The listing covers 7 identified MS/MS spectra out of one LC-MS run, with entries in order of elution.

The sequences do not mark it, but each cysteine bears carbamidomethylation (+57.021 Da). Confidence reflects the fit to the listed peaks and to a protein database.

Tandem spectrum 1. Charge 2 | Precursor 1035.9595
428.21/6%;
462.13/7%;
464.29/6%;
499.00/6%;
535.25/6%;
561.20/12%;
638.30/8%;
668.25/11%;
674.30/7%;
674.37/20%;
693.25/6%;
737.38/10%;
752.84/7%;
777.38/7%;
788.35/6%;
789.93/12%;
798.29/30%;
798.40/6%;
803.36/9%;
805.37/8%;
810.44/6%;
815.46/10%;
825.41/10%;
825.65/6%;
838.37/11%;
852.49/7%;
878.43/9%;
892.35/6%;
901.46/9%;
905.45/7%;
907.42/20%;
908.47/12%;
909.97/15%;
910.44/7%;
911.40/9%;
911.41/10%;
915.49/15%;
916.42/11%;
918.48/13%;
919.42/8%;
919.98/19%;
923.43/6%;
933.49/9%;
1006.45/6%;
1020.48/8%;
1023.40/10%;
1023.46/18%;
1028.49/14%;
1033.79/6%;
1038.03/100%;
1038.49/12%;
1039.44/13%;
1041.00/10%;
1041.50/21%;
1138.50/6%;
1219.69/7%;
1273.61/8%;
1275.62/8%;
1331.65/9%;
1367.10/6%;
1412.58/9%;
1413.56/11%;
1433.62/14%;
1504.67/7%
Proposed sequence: YQFDDEPQDPVVATSSVSS - fairly high, 90%
Bonds covered: 6 of 18; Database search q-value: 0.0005; Precursor neutral mass: 2069.904 Da
Ion assignments:
428.21/6% (unassigned);
462.13/7% (unassigned);
464.29/6% (unassigned);
499.00/6% (unassigned);
535.25/6% (unassigned);
561.20/12% (unassigned);
638.30/8% (y7);
668.25/11% (unassigned);
674.30/7% (unassigned);
674.37/20% (unassigned);
693.25/6% (unassigned);
737.38/10% (y8);
752.84/7% (unassigned);
777.38/7% (unassigned);
788.35/6% (unassigned);
789.93/12% (unassigned);
798.29/30% (b6);
798.40/6% (unassigned);
803.36/9% (unassigned);
805.37/8% (unassigned);
810.44/6% (unassigned);
815.46/10% (unassigned);
825.41/10% (unassigned);
825.65/6% (unassigned);
838.37/11% (unassigned);
852.49/7% (unassigned);
878.43/9% (unassigned);
892.35/6% (unassigned);
901.46/9% (unassigned);
905.45/7% (unassigned);
907.42/20% (unassigned);
908.47/12% (unassigned);
909.97/15% (unassigned);
910.44/7% (unassigned);
911.40/9% (unassigned);
911.41/10% (unassigned);
915.49/15% (y10-H2O);
916.42/11% (unassigned);
918.48/13% (unassigned);
919.42/8% (unassigned);
919.98/19% (unassigned);
923.43/6% (unassigned);
933.49/9% (y10);
1006.45/6% (unassigned);
1020.48/8% (unassigned);
1023.40/10% (b8);
1023.46/18% (unassigned);
1028.49/14% (unassigned);
1033.79/6% (unassigned);
1038.03/100% (unassigned);
1038.49/12% (unassigned);
1039.44/13% (unassigned);
1041.00/10% (unassigned);
1041.50/21% (unassigned);
1138.50/6% (unassigned);
1219.69/7% (unassigned);
1273.61/8% (y13);
1275.62/8% (unassigned);
1331.65/9% (unassigned);
1367.10/6% (unassigned);
1412.58/9% (unassigned);
1413.56/11% (unassigned);
1433.62/14% (b12);
1504.67/7% (b13)

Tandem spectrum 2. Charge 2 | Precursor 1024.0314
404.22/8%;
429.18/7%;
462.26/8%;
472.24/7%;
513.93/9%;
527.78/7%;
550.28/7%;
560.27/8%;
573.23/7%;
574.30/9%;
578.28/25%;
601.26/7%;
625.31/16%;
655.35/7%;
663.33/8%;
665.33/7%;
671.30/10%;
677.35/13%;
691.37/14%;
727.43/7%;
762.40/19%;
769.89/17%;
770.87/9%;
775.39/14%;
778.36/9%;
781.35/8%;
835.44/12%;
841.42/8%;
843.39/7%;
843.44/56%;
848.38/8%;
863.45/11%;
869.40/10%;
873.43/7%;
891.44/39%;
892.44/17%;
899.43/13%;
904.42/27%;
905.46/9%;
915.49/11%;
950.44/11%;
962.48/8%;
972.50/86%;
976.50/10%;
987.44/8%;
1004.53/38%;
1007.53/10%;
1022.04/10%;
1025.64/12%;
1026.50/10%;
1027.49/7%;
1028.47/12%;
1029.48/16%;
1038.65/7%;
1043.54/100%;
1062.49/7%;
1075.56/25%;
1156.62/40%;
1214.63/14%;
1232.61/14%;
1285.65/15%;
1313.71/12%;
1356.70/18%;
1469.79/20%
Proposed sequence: LVDSYLAEIAPDANLDLSK - fairly high, 90%
Bonds covered: 7 of 18; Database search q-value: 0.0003; Protein: BTB/POZ domain-containing protein At5g48800 (At5g48800, Q9FKB6); Location: 387-405; Species: Arabidopsis thaliana; Precursor neutral mass: 2046.048 Da
Ion assignments:
404.22/8% (unassigned);
429.18/7% (unassigned);
462.26/8% (y4);
472.24/7% (unassigned);
513.93/9% (unassigned);
527.78/7% (unassigned);
550.28/7% (a5);
560.27/8% (b5-H2O);
573.23/7% (unassigned);
574.30/9% (unassigned);
578.28/25% (b5);
601.26/7% (unassigned);
625.31/16% (unassigned);
655.35/7% (unassigned);
663.33/8% (unassigned);
665.33/7% (unassigned);
671.30/10% (unassigned);
677.35/13% (unassigned);
691.37/14% (b6);
727.43/7% (unassigned);
762.40/19% (b7);
769.89/17% (unassigned);
770.87/9% (unassigned);
775.39/14% (unassigned);
778.36/9% (unassigned);
781.35/8% (unassigned);
835.44/12% (unassigned);
841.42/8% (unassigned);
843.39/7% (unassigned);
843.44/56% (unassigned);
848.38/8% (unassigned);
863.45/11% (a8);
869.40/10% (unassigned);
873.43/7% (b8-H2O);
891.44/39% (b8);
892.44/17% (unassigned);
899.43/13% (unassigned);
904.42/27% (unassigned);
905.46/9% (unassigned);
915.49/11% (unassigned);
950.44/11% (unassigned);
962.48/8% (unassigned);
972.50/86% (y9);
976.50/10% (unassigned);
987.44/8% (unassigned);
1004.53/38% (b9);
1007.53/10% (unassigned);
1022.04/10% (unassigned);
1025.64/12% (unassigned);
1026.50/10% (y10-NH3);
1027.49/7% (unassigned);
1028.47/12% (unassigned);
1029.48/16% (unassigned);
1038.65/7% (unassigned);
1043.54/100% (y10);
1062.49/7% (unassigned);
1075.56/25% (b10);
1156.62/40% (y11);
1214.63/14% (unassigned);
1232.61/14% (unassigned);
1285.65/15% (y12);
1313.71/12% (unassigned);
1356.70/18% (y13);
1469.79/20% (y14)

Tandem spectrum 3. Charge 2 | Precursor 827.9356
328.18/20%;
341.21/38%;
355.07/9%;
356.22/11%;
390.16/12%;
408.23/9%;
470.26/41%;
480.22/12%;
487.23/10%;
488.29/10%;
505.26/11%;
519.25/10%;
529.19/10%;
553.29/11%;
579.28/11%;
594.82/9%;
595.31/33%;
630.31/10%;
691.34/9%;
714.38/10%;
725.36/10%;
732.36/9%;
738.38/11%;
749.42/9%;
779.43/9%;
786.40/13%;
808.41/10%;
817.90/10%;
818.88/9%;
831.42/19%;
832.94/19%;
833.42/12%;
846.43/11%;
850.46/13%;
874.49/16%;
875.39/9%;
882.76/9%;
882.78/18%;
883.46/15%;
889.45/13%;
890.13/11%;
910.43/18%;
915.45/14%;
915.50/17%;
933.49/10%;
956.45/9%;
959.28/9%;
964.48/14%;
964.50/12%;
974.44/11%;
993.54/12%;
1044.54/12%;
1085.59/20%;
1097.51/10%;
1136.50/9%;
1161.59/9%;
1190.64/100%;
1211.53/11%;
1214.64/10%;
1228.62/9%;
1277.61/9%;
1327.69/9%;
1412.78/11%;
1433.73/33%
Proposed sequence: LDVVTYNTLLDGFGK - fairly high, 90%
Bonds covered: 6 of 14; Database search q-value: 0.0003; Precursor neutral mass: 1653.857 Da
Ion assignments:
328.18/20% (b3);
341.21/38% (unassigned);
355.07/9% (unassigned);
356.22/11% (unassigned);
390.16/12% (unassigned);
408.23/9% (y4);
470.26/41% (unassigned);
480.22/12% (unassigned);
487.23/10% (unassigned);
488.29/10% (unassigned);
505.26/11% (unassigned);
519.25/10% (unassigned);
529.19/10% (unassigned);
553.29/11% (unassigned);
579.28/11% (unassigned);
594.82/9% (unassigned);
595.31/33% (unassigned);
630.31/10% (unassigned);
691.34/9% (unassigned);
714.38/10% (unassigned);
725.36/10% (unassigned);
732.36/9% (unassigned);
738.38/11% (unassigned);
749.42/9% (y7);
779.43/9% (unassigned);
786.40/13% (unassigned);
808.41/10% (unassigned);
817.90/10% (unassigned);
818.88/9% (unassigned);
831.42/19% (unassigned);
832.94/19% (unassigned);
833.42/12% (unassigned);
846.43/11% (unassigned);
850.46/13% (y8);
874.49/16% (unassigned);
875.39/9% (unassigned);
882.76/9% (unassigned);
882.78/18% (unassigned);
883.46/15% (unassigned);
889.45/13% (unassigned);
890.13/11% (unassigned);
910.43/18% (unassigned);
915.45/14% (unassigned);
915.50/17% (unassigned);
933.49/10% (unassigned);
956.45/9% (unassigned);
959.28/9% (unassigned);
964.48/14% (unassigned);
964.50/12% (y9);
974.44/11% (unassigned);
993.54/12% (unassigned);
1044.54/12% (unassigned);
1085.59/20% (unassigned);
1097.51/10% (unassigned);
1136.50/9% (unassigned);
1161.59/9% (unassigned);
1190.64/100% (unassigned);
1211.53/11% (unassigned);
1214.64/10% (unassigned);
1228.62/9% (y11);
1277.61/9% (unassigned);
1327.69/9% (y12);
1412.78/11% (unassigned);
1433.73/33% (b13-H2O)

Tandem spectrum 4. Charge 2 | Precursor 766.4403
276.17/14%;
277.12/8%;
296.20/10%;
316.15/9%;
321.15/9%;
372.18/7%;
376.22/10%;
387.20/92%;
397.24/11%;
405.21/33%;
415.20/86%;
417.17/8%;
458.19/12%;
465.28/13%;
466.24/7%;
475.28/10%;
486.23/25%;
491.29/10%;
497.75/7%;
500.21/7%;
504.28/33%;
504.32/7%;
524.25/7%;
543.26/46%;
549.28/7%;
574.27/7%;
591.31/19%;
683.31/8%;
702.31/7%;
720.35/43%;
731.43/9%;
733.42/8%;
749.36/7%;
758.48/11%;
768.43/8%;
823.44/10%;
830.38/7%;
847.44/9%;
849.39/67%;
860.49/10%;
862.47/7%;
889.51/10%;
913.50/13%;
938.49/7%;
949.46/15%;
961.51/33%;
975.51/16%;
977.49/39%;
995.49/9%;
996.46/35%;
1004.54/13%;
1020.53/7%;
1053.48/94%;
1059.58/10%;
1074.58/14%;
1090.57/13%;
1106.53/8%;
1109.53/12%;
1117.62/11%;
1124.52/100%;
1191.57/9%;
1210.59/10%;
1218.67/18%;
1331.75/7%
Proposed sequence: TVITLDMGLLVAGTK - fairly high, 90%
Bonds covered: 8 of 14; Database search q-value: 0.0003; Precursor neutral mass: 1530.866 Da
Ion assignments:
276.17/14% (unassigned);
277.12/8% (unassigned);
296.20/10% (b3-H2O);
316.15/9% (unassigned);
321.15/9% (unassigned);
372.18/7% (unassigned);
376.22/10% (y4);
387.20/92% (unassigned);
397.24/11% (b4-H2O);
405.21/33% (unassigned);
415.20/86% (unassigned);
417.17/8% (unassigned);
458.19/12% (unassigned);
465.28/13% (unassigned);
466.24/7% (unassigned);
475.28/10% (y5);
486.23/25% (unassigned);
491.29/10% (unassigned);
497.75/7% (unassigned);
500.21/7% (unassigned);
504.28/33% (unassigned);
504.32/7% (unassigned);
524.25/7% (unassigned);
543.26/46% (unassigned);
549.28/7% (unassigned);
574.27/7% (unassigned);
591.31/19% (unassigned);
683.31/8% (unassigned);
702.31/7% (unassigned);
720.35/43% (unassigned);
731.43/9% (unassigned);
733.42/8% (unassigned);
749.36/7% (unassigned);
758.48/11% (y8);
768.43/8% (unassigned);
823.44/10% (unassigned);
830.38/7% (unassigned);
847.44/9% (unassigned);
849.39/67% (unassigned);
860.49/10% (unassigned);
862.47/7% (unassigned);
889.51/10% (y9);
913.50/13% (unassigned);
938.49/7% (unassigned);
949.46/15% (unassigned);
961.51/33% (unassigned);
975.51/16% (unassigned);
977.49/39% (unassigned);
995.49/9% (unassigned);
996.46/35% (unassigned);
1004.54/13% (y10);
1020.53/7% (unassigned);
1053.48/94% (unassigned);
1059.58/10% (unassigned);
1074.58/14% (unassigned);
1090.57/13% (unassigned);
1106.53/8% (unassigned);
1109.53/12% (unassigned);
1117.62/11% (y11);
1124.52/100% (unassigned);
1191.57/9% (unassigned);
1210.59/10% (unassigned);
1218.67/18% (y12);
1331.75/7% (y13)

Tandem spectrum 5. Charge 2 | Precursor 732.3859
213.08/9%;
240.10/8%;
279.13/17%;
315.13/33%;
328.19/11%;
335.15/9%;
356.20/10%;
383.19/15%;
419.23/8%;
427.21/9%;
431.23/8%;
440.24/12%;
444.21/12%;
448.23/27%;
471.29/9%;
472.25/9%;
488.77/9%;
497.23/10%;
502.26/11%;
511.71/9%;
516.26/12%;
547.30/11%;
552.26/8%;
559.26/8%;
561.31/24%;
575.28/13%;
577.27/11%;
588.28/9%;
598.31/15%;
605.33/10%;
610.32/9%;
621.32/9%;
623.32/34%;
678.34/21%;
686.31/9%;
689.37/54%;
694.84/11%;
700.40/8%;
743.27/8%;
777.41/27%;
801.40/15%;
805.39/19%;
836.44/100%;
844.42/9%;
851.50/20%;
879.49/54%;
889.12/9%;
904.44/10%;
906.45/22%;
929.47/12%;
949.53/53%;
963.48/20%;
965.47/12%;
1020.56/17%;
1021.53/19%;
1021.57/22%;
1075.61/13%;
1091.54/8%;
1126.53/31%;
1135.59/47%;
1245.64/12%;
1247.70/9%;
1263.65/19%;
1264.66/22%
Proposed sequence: TVQDALFQILCR - high, 99%
Bonds covered: 9 of 11; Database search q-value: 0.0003; Precursor neutral mass: 1462.757 Da
Ion assignments:
213.08/9% (unassigned);
240.10/8% (unassigned);
279.13/17% (unassigned);
315.13/33% (int QDA);
328.19/11% (unassigned);
335.15/9% (y2);
356.20/10% (unassigned);
383.19/15% (unassigned);
419.23/8% (unassigned);
427.21/9% (unassigned);
431.23/8% (unassigned);
440.24/12% (unassigned);
444.21/12% (b4);
448.23/27% (y3);
471.29/9% (unassigned);
472.25/9% (unassigned);
488.77/9% (unassigned);
497.23/10% (b5-H2O);
502.26/11% (unassigned);
511.71/9% (unassigned);
516.26/12% (unassigned);
547.30/11% (unassigned);
552.26/8% (unassigned);
559.26/8% (unassigned);
561.31/24% (y4);
575.28/13% (unassigned);
577.27/11% (unassigned);
588.28/9% (unassigned);
598.31/15% (unassigned);
605.33/10% (unassigned);
610.32/9% (b6-H2O);
621.32/9% (unassigned);
623.32/34% (y10-H2O++);
678.34/21% (unassigned);
686.31/9% (unassigned);
689.37/54% (y5);
694.84/11% (unassigned);
700.40/8% (unassigned);
743.27/8% (unassigned);
777.41/27% (unassigned);
801.40/15% (unassigned);
805.39/19% (unassigned);
836.44/100% (y6);
844.42/9% (unassigned);
851.50/20% (unassigned);
879.49/54% (unassigned);
889.12/9% (unassigned);
904.44/10% (unassigned);
906.45/22% (unassigned);
929.47/12% (unassigned);
949.53/53% (y7);
963.48/20% (unassigned);
965.47/12% (unassigned);
1020.56/17% (y8);
1021.53/19% (unassigned);
1021.57/22% (y8 isotope);
1075.61/13% (unassigned);
1091.54/8% (unassigned);
1126.53/31% (unassigned);
1135.59/47% (y9);
1245.64/12% (y10-H2O);
1247.70/9% (unassigned);
1263.65/19% (y10);
1264.66/22% (y10 isotope)

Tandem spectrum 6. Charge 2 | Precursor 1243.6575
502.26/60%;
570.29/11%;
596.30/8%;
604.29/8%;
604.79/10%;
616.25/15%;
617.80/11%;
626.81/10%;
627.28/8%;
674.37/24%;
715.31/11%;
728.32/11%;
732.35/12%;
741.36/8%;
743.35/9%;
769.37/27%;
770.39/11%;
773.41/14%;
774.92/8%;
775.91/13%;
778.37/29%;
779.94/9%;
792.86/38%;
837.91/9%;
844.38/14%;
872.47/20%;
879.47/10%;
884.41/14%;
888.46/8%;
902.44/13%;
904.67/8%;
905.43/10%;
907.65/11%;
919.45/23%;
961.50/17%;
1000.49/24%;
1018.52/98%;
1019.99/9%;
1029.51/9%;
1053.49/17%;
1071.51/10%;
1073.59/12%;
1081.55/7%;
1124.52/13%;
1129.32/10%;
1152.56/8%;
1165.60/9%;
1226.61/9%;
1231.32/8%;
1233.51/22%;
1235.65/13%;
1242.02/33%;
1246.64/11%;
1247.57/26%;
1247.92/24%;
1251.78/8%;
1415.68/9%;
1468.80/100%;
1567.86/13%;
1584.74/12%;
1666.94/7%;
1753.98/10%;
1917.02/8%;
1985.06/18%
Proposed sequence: NLDNLYSVVPGELTVVTGIPNSGK - fairly high, 90%
Bonds covered: 8 of 23; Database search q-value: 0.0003; Precursor neutral mass: 2485.300 Da
Ion assignments:
502.26/60% (y5);
570.29/11% (b5);
596.30/8% (unassigned);
604.29/8% (unassigned);
604.79/10% (unassigned);
616.25/15% (unassigned);
617.80/11% (unassigned);
626.81/10% (unassigned);
627.28/8% (unassigned);
674.37/24% (unassigned);
715.31/11% (unassigned);
728.32/11% (unassigned);
732.35/12% (unassigned);
741.36/8% (unassigned);
743.35/9% (unassigned);
769.37/27% (unassigned);
770.39/11% (unassigned);
773.41/14% (y8);
774.92/8% (unassigned);
775.91/13% (y16-NH3++);
778.37/29% (unassigned);
779.94/9% (unassigned);
792.86/38% (unassigned);
837.91/9% (unassigned);
844.38/14% (unassigned);
872.47/20% (y9);
879.47/10% (unassigned);
884.41/14% (unassigned);
888.46/8% (unassigned);
902.44/13% (b8-NH3);
904.67/8% (unassigned);
905.43/10% (unassigned);
907.65/11% (unassigned);
919.45/23% (b8);
961.50/17% (unassigned);
1000.49/24% (b9-H2O);
1018.52/98% (b9);
1019.99/9% (unassigned);
1029.51/9% (unassigned);
1053.49/17% (unassigned);
1071.51/10% (unassigned);
1073.59/12% (unassigned);
1081.55/7% (unassigned);
1124.52/13% (unassigned);
1129.32/10% (unassigned);
1152.56/8% (unassigned);
1165.60/9% (unassigned);
1226.61/9% (unassigned);
1231.32/8% (unassigned);
1233.51/22% (unassigned);
1235.65/13% (unassigned);
1242.02/33% (unassigned);
1246.64/11% (unassigned);
1247.57/26% (unassigned);
1247.92/24% (unassigned);
1251.78/8% (unassigned);
1415.68/9% (unassigned);
1468.80/100% (y15);
1567.86/13% (y16);
1584.74/12% (unassigned);
1666.94/7% (y17);
1753.98/10% (y18);
1917.02/8% (y19);
1985.06/18% (b19)

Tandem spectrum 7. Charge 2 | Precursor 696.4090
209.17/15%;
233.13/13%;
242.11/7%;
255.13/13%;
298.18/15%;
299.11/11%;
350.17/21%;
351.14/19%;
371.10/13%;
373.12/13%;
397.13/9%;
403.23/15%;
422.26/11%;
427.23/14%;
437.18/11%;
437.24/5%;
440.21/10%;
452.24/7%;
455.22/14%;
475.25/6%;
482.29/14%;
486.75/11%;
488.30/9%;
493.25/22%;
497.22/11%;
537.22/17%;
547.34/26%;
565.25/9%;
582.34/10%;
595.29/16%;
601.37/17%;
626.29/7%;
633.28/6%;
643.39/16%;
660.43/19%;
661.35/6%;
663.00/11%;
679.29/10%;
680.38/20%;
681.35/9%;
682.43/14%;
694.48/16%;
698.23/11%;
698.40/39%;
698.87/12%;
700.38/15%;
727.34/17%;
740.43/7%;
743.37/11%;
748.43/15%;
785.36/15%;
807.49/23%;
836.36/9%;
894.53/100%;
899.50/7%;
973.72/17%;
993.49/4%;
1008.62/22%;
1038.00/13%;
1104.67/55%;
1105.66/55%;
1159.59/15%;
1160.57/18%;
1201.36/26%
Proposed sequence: SSIPISFLSSLLK - fairly high, 90%
Bonds covered: 5 of 12; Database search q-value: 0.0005; Precursor neutral mass: 1390.803 Da
Ion assignments:
209.17/15% (unassigned);
233.13/13% (unassigned);
242.11/7% (unassigned);
255.13/13% (unassigned);
298.18/15% (int SIP);
299.11/11% (unassigned);
350.17/21% (unassigned);
351.14/19% (unassigned);
371.10/13% (unassigned);
373.12/13% (unassigned);
397.13/9% (unassigned);
403.23/15% (unassigned);
422.26/11% (unassigned);
427.23/14% (unassigned);
437.18/11% (unassigned);
437.24/5% (unassigned);
440.21/10% (unassigned);
452.24/7% (unassigned);
455.22/14% (unassigned);
475.25/6% (unassigned);
482.29/14% (unassigned);
486.75/11% (unassigned);
488.30/9% (unassigned);
493.25/22% (unassigned);
497.22/11% (unassigned);
537.22/17% (unassigned);
547.34/26% (y5);
565.25/9% (unassigned);
582.34/10% (unassigned);
595.29/16% (unassigned);
601.37/17% (unassigned);
626.29/7% (unassigned);
633.28/6% (unassigned);
643.39/16% (unassigned);
660.43/19% (y6);
661.35/6% (unassigned);
663.00/11% (unassigned);
679.29/10% (unassigned);
680.38/20% (unassigned);
681.35/9% (unassigned);
682.43/14% (unassigned);
694.48/16% (unassigned);
698.23/11% (unassigned);
698.40/39% (unassigned);
698.87/12% (unassigned);
700.38/15% (unassigned);
727.34/17% (unassigned);
740.43/7% (unassigned);
743.37/11% (unassigned);
748.43/15% (unassigned);
785.36/15% (unassigned);
807.49/23% (y7);
836.36/9% (unassigned);
894.53/100% (y8);
899.50/7% (unassigned);
973.72/17% (unassigned);
993.49/4% (unassigned);
1008.62/22% (unassigned);
1038.00/13% (unassigned);
1104.67/55% (y10);
1105.66/55% (y10 isotope);
1159.59/15% (unassigned);
1160.57/18% (unassigned);
1201.36/26% (unassigned)

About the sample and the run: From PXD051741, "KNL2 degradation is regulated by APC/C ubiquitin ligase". The sample derives from Arabidopsis thaliana. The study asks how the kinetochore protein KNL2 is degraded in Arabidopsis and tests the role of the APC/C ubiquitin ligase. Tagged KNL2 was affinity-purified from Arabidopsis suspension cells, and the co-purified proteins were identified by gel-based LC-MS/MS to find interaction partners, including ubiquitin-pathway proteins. Sample details: extract: IgG bead affinity purification, in-gel tryptic digest. Digestion was done with trypsin. These spectra were measured on maXis.